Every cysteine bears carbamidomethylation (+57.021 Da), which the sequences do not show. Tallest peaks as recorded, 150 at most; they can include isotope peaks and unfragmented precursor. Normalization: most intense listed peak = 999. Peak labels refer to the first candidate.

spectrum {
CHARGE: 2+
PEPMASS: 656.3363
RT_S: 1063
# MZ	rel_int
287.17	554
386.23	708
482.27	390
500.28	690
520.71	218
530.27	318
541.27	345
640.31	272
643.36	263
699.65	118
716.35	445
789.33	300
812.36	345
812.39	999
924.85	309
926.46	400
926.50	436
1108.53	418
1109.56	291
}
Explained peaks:
530.27: y4
812.39: y7
287.17: b3
386.23: b4
500.28: b5
1108.53: y10-H2O
482.27: b5-H2O
Best candidate: GKTVNPANYGYK
Certainty: 65%

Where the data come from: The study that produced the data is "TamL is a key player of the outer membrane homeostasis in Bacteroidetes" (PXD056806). The material is from Flavobacterium johnsoniae. Sample details: medium: CYE medium. The peptides result from digestion with trypsin. The spectra were recorded on timsTOF Pro.